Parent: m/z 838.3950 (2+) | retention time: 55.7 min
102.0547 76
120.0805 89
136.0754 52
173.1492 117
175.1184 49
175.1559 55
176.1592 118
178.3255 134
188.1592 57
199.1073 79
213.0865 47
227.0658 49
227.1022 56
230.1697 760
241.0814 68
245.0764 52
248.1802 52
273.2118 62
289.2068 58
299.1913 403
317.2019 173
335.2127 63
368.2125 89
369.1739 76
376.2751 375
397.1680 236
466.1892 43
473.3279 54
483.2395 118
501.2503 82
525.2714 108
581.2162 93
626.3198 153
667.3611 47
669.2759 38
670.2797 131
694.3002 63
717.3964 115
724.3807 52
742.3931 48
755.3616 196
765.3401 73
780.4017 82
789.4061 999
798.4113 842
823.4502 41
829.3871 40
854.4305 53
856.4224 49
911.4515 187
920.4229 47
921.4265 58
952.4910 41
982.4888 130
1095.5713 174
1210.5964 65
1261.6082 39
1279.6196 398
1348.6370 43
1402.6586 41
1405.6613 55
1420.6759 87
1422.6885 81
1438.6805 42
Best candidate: [+229.1629]-SC[+45.9877]DLAGVETC[+45.9877]K[+229.1629]
Chance of being right: 0.90
PTMs: a TMT 6/10/11-plex tag on the N-terminus, methylthio (MMTS) blocking on C2, methylthio (MMTS) blocking on C10 and a TMT 6/10/11-plex tag on K11 | Formula: C62[13C]8H120N14[15N]2O22S4 | Monoisotopic mass: 1674.7855 Da | Error: -6.0 ppm | Bonds covered: 10 of 10 | Order not fixed by the main ion series: none
Annotation:
102.0547 76 E immonium
120.0805 89 unknown
136.0754 52 unknown
173.1492 117 unknown
175.1184 49 unknown
175.1559 55 unknown
176.1592 118 unknown
178.3255 134 unknown
188.1592 57 unknown
199.1073 79 unknown
213.0865 47 unknown
227.0658 49 unknown
227.1022 56 unknown
230.1697 760 tag ion
241.0814 68 unknown
245.0764 52 unknown
248.1802 52 unknown
273.2118 62 unknown
289.2068 58 a1
299.1913 403 unknown
317.2019 173 b1
335.2127 63 unknown
368.2125 89 unknown
369.1739 76 unknown
376.2751 375 y1
397.1680 236 unknown
466.1892 43 unknown
473.3279 54 unknown
483.2395 118 y7-NH3^2
501.2503 82 unknown
525.2714 108 y2
581.2162 93 unknown
626.3198 153 y3
667.3611 47 unknown
669.2759 38 unknown
670.2797 131 unknown
694.3002 63 unknown
717.3964 115 unknown
724.3807 52 unknown
742.3931 48 unknown
755.3616 196 y4
765.3401 73 b5
780.4017 82 unknown
789.4061 999 unknown
798.4113 842 unknown
823.4502 41 unknown
829.3871 40 parent-H2O^2
854.4305 53 y5
856.4224 49 unknown
911.4515 187 y6
920.4229 47 unknown
921.4265 58 b7
952.4910 41 unknown
982.4888 130 y7
1095.5713 174 y8
1210.5964 65 y9
1261.6082 39 unknown
1279.6196 398 unknown
1348.6370 43 unknown
1402.6586 41 unknown
1405.6613 55 unknown
1420.6759 87 unknown
1422.6885 81 unknown
1438.6805 42 unknown

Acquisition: Origin (species): Mus musculus. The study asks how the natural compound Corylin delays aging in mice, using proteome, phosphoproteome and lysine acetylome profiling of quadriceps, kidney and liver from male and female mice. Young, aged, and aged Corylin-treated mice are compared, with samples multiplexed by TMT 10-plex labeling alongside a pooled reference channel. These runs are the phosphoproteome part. Conditions of this sample: strain: C57BL/6J; material: quadriceps muscle; extract: TiO2 phosphopeptide enrichment (acetyl-lysine flow-through); sex: female; mixed groups: young, aged, aged + Corylin, pooled reference. Proteolytic enzyme: trypsin. Mass spectrometer: Orbitrap Fusion Lumos.